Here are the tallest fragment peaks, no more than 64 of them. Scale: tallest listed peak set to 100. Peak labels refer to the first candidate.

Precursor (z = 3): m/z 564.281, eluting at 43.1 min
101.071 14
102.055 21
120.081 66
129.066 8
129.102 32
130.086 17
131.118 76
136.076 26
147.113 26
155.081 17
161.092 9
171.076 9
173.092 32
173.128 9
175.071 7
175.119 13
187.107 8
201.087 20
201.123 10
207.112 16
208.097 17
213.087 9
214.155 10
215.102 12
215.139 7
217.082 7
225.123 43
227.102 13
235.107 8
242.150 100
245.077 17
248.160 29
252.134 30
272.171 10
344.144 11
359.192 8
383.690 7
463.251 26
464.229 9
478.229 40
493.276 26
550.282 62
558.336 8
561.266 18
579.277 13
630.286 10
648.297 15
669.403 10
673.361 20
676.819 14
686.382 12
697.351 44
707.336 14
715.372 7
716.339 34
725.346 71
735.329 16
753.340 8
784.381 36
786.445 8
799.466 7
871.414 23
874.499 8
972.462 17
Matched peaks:
| m/z | ion |
|---|---|
| 147.11 | y1 +K |
| 248.16 | y2 +T |
| 463.25 | y4 +SQ |
| 550.28 | y5 +S |
| 697.35 | y6 +F |
| 784.38 | y7 +S |
| 871.41 | y8 +S |
| 972.46 | y9 +T |
| 676.82 | y13²⁺ |
| 725.35 | y14²⁺ +P |
| 242.15 | b2 +LQ |
| 493.28 | b5 +PPG |
| 129.10 | y1-H2O |
| 130.09 | y1-NH3 |
| 359.19 | y3-NH3 |
| 383.69 | y7-H2O²⁺ |
| 716.34 | y14-H2O²⁺ |
| 225.12 | b2-NH3 |
| 214.16 | a2 |
| 155.08 | internal-PG |
| 175.07 | internal-SS |
| 207.11 | internal-SF-CO |
| 227.10 | internal-PE |
| 235.11 | internal-SF |
| 252.13 | internal-PPG |
| 478.23 | internal-PPGPE |
| 579.28 | internal-PPGPET |
| 101.07 | imm(Q) |
| 102.06 | imm(E) |
| 120.08 | imm(F) |
Suggested sequence: LQPPGPETSSFSSQTK (0.99)
PTMs: none
Formula: C73H115N19O27
Calculated mass: 1689.8210 Da
Explained intensity: 64%
Backbone bonds with an ion: 11 of 15
From protein: Myotilin (MYOT, Q9UBF9)

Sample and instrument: Origin (species): Homo sapiens. Sample details: method: strong cation exchange fractionation; extract: strong cation exchange peptide fraction; fraction: SCX fraction 3. The protease used was trypsin. Note that fragmentation was by HCD.